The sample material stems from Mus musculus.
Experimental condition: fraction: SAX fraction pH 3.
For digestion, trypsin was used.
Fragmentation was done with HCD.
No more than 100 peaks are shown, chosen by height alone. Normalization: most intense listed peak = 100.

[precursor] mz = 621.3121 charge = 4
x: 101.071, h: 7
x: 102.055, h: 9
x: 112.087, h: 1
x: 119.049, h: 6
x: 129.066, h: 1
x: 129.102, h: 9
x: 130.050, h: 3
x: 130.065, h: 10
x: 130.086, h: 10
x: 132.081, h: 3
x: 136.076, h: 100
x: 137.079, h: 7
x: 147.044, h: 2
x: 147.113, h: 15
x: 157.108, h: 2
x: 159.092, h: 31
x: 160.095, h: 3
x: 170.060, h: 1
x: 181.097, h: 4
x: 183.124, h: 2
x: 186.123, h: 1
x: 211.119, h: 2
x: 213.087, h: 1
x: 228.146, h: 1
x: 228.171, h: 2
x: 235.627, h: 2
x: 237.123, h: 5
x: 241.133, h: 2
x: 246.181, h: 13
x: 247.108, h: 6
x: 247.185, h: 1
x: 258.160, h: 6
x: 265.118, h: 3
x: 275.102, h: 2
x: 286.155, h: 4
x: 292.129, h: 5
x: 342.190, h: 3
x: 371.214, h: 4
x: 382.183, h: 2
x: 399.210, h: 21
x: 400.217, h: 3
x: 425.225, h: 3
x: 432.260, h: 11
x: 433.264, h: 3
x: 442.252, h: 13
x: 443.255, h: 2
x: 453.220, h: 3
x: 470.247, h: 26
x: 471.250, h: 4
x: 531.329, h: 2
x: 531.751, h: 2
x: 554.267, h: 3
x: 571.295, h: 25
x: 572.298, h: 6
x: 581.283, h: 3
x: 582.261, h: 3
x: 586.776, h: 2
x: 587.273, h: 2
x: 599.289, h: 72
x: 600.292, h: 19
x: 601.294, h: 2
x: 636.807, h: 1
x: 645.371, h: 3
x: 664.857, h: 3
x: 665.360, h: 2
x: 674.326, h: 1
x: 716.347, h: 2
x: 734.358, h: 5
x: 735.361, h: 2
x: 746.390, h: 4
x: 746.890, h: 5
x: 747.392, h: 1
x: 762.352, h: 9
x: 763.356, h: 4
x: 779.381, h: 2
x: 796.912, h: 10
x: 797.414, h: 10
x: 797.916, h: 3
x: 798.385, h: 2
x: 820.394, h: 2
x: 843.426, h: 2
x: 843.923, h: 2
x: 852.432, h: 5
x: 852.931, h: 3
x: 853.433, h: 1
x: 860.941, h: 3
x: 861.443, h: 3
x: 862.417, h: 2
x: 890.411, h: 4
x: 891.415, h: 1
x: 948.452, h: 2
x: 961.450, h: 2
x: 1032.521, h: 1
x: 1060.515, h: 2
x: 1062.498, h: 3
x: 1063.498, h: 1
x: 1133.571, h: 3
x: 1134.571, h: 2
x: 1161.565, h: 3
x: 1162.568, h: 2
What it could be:
#1 RANGAEYQTYVRGNEQNVWVK (prob. 99%)
Modified residues: none; Formula: C108H164N34O34; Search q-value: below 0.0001; Source protein: Sucrase-isomaltase, intestinal (Sis, F8VQM5); Location: 425-445; Measured neutral mass: 2481.219 Da
Matched peaks:
101.07 → Q immonium
102.06 → E immonium
112.09 → R-NH3 immonium
129.07 → int(GA)
129.10 → y(1)-H2O
130.09 → y(1)-NH3
136.08 → Y immonium
137.08 → Y immonium+i
147.11 → y(1)
159.09 → W immonium
160.10 → W immonium+i
211.12 → b(2)-NH3
228.15 → b(2)
228.17 → y(2)-H2O
235.63 → b(5)(2+)
237.12 → int(TY-CO)
246.18 → y(2)
247.11 → int(TY-H2O)
247.19 → y(2)+i
258.16 → int(VW-CO)
265.12 → int(TY)
286.16 → int(VW)
292.13 → int(YQ)
342.19 → b(3)
371.21 → a(4)
382.18 → b(4)-NH3
399.21 → b(4)
400.22 → b(4)+i
432.26 → y(3)
433.26 → y(3)+i
442.25 → a(5)
443.26 → a(5)+i
453.22 → b(5)-NH3
470.25 → b(5)
471.25 → b(5)+i
531.33 → y(4)
571.30 → a(6)
572.30 → a(6)+i
581.28 → b(6)-H2O
582.26 → b(6)-NH3
599.29 → b(6)
600.29 → b(6)+i
601.29 → b(6)+2i
645.37 → y(5)
664.86 → y(11)(2+)
665.36 → y(11)(2+)+i
734.36 → a(7)
735.36 → a(7)+i
746.39 → y(12)(2+)
746.89 → y(12)(2+)+i
747.39 → y(12)(2+)+2i
762.35 → b(7)
763.36 → b(7)+i
779.38 → b(20)(3+)
796.91 → y(13)(2+)
797.41 → y(13)(2+)+i
797.92 → y(13)(2+)+2i
852.43 → y(14)-NH3(2+)
852.93 → y(14)-NH3(2+)+i
853.43 → y(14)-NH3(2+)+2i
860.94 → y(14)(2+)
861.44 → y(14)(2+)+i
862.42 → a(8)
890.41 → b(8)
891.42 → b(8)+i